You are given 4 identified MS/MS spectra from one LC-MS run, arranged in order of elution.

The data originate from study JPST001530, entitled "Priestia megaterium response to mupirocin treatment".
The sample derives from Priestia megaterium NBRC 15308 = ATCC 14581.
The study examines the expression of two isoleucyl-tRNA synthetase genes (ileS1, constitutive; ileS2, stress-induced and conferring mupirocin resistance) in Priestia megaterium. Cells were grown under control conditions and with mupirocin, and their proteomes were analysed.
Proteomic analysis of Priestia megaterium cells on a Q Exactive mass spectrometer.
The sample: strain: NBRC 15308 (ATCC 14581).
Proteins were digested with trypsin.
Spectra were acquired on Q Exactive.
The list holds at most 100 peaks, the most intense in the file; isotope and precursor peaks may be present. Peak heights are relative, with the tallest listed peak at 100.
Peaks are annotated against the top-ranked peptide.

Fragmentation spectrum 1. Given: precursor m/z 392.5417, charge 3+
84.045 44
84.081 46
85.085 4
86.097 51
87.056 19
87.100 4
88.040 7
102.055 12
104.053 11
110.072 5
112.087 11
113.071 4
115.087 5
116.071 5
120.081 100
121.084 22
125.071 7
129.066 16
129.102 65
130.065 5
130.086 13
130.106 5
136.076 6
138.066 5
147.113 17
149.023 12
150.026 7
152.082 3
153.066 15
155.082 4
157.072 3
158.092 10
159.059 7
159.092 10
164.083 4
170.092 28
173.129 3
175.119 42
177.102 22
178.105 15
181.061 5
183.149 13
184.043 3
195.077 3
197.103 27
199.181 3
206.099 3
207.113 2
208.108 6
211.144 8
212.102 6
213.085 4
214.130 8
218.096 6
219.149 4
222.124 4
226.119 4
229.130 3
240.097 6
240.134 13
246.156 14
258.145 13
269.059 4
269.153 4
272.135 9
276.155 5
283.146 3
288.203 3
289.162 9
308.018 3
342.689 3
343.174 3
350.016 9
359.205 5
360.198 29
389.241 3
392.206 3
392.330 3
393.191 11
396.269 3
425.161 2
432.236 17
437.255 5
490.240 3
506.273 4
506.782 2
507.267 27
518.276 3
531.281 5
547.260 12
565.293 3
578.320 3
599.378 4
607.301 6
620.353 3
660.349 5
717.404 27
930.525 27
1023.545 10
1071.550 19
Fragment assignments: 175.12 -> y1 | 289.16 -> y2 | 360.20 -> y3 | 507.27 -> y4 | 620.35 -> y5 | 717.40 -> y6 | 359.21 -> y6^2 | 437.26 -> y7^2 | 930.53 -> y8 | 531.28 -> y9^2 | 158.09 -> y1-NH3 | 272.14 -> y2-NH3 | 343.17 -> y3-NH3 | 490.24 -> y4-NH3 | 87.06 -> a1 | 218.10 -> a2 | 86.10 -> Imm-L/I | 104.05 -> Imm-M | 112.09 -> Imm-R-NH3 | 120.08 -> Imm-F | 87.10 -> Imm-L/I+i | 121.08 -> Imm-F+i
Proposed sequence: NMGRPLFANR 99%
Intensity explained: 38%
Bonds covered: 9 of 9

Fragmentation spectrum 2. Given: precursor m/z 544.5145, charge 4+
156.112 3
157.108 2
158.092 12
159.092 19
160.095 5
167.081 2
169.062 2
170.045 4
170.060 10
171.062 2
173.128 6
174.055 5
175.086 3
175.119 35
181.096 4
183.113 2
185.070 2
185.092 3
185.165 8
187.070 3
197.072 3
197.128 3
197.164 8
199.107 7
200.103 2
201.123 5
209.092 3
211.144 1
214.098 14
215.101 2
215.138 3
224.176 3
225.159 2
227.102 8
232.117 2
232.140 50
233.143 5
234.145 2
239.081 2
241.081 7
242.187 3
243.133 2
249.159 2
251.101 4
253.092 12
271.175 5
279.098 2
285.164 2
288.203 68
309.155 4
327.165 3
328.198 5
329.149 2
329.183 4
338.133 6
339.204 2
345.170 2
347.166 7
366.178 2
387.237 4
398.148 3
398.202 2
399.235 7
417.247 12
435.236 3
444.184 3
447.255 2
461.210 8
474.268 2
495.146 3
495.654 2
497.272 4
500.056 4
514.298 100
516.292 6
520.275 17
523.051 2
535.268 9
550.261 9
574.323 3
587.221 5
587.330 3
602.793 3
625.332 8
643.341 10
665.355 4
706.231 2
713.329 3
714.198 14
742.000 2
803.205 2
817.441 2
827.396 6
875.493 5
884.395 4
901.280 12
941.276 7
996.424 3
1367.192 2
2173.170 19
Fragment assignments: 175.12 -> y1 | 288.20 -> y2 | 417.25 -> y3 | 514.30 -> y4 | 643.34 -> y5 | 242.19 -> b2 | 520.28 -> b4 | 817.44 -> b7 | 535.27 -> b9^2 | 157.11 -> y1-H2O | 158.09 -> y1-NH3 | 271.18 -> y2-NH3 | 399.24 -> y3-H2O | 497.27 -> y4-NH3 | 625.33 -> y5-H2O | 224.18 -> b2-H2O | 225.16 -> b2-NH3 | 387.24 -> b3-H2O | 167.08 -> internal PS-H2O | 169.06 -> internal GE-H2O | 173.13 -> internal SI-CO | 183.11 -> internal SI-H2O | 185.09 -> internal PS | 187.07 -> internal GE | 199.11 -> internal EP-CO | 201.12 -> internal SI | 209.09 -> internal EP-H2O | 215.14 -> internal EL-CO | 227.10 -> internal EP | 243.13 -> internal EL | 251.10 -> internal YD-CO | 253.09 -> internal HD | 279.10 -> internal YD | 366.18 -> internal IHD | 435.24 -> internal PSIH | 550.26 -> internal PSIHD | 713.33 -> internal PSIHDY
Proposed sequence: KIYDPSIHDYNGEEPELR 99%
Intensity explained: 53%
Bonds covered: 9 of 17

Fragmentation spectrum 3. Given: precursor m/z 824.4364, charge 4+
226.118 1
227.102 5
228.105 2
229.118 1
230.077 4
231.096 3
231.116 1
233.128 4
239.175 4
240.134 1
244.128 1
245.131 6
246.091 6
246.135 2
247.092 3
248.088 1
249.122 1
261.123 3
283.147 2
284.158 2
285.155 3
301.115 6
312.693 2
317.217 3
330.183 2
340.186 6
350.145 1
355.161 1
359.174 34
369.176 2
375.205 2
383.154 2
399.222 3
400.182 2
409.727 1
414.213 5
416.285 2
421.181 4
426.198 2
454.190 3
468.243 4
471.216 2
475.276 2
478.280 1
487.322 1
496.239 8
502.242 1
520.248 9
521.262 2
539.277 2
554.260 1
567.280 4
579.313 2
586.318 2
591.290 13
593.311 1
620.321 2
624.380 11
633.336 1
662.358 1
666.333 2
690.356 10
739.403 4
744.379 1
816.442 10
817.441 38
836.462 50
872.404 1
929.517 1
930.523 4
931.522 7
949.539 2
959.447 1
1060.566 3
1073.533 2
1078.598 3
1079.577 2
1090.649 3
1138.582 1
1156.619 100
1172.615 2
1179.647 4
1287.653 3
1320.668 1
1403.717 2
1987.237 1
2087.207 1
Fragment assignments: 317.22 -> y3 | 416.29 -> y4 | 487.32 -> y5 | 624.38 -> y6 | 312.69 -> y6^2 | 739.40 -> y7 | 836.46 -> y8 | 949.54 -> y9 | 475.28 -> y9^2 | 1078.60 -> y10 | 399.22 -> b4 | 409.73 -> y8-H2O^2 | 931.52 -> y9-H2O | 1060.57 -> y10-H2O | 496.24 -> b5-NH3 | 567.28 -> b6-NH3 | 666.33 -> b7-NH3 | 285.16 -> internal NAV | 301.12 -> internal DNA | 340.19 -> internal EIP | 350.15 -> internal PDH | 400.18 -> internal GLDN | 421.18 -> internal PDHA | 520.25 -> internal PDHAV | 591.29 -> internal PDHAVA
Proposed sequence: IGLDNAVFTISVNGEKQTDITEIPDHAVAVK 90%
Intensity explained: 32%
Bonds covered: 9 of 30

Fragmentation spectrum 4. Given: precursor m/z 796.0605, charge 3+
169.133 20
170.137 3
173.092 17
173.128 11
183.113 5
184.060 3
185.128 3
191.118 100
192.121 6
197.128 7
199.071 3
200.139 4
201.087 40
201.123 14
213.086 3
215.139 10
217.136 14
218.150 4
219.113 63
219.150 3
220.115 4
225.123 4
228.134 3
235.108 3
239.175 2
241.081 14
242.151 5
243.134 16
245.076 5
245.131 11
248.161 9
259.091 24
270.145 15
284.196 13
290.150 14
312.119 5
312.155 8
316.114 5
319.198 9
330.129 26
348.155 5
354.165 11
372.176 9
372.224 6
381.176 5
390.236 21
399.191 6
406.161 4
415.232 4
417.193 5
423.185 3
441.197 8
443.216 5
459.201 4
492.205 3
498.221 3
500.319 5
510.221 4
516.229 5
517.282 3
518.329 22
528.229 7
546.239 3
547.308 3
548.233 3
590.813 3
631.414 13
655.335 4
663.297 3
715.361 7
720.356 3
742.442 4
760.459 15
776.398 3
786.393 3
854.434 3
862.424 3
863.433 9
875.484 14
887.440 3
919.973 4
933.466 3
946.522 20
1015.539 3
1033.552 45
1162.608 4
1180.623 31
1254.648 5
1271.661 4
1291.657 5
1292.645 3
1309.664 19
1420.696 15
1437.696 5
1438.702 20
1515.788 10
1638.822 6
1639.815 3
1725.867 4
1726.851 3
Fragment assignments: 248.16 -> y2 | 319.20 -> y3 | 390.24 -> y4 | 518.33 -> y5 | 631.41 -> y6 | 760.46 -> y7 | 875.48 -> y8 | 946.52 -> y9 | 1033.55 -> y10 | 517.28 -> y10^2 | 1180.62 -> y11 | 590.81 -> y11^2 | 1309.66 -> y12 | 655.34 -> y12^2 | 1438.70 -> y13 | 776.40 -> y14^2 | 1638.82 -> y15 | 1725.87 -> y16 | 863.43 -> y16^2 | 919.97 -> y17^2 | 219.11 -> b2 | 290.15 -> b3 | 548.23 -> b5 | 372.22 -> y4-H2O | 500.32 -> y5-H2O | 742.44 -> y7-H2O | 1015.54 -> y10-H2O | 1162.61 -> y11-H2O | 1291.66 -> y12-H2O | 1420.70 -> y13-H2O | 854.43 -> y16-H2O^2 | 191.12 -> a2 | 173.09 -> internal AT | 173.13 -> internal IS-CO | 183.11 -> internal IS-H2O | 200.14 -> internal KA | 201.09 -> internal AE | 201.12 -> internal IS | 215.14 -> internal EI-CO | 225.12 -> internal EI-H2O | 235.11 -> internal FS | 241.08 -> internal EE-H2O | 243.13 -> internal EI | 245.08 -> internal DE | 259.09 -> internal EE | 312.12 -> internal AEE-H2O | 316.11 -> internal ADE | 330.13 -> internal AEE | 348.16 -> internal FAE | 354.17 -> internal EEI-H2O | 372.18 -> internal EEI | 406.16 -> internal EEF | 443.22 -> internal AEEI | 192.12 -> a2+i | 220.12 -> b2+i | 1639.82 -> y15+i
Proposed sequence: AFAEEISSLEEFSADEIKAATK 99%
Intensity explained: 76%
Bonds covered: 18 of 21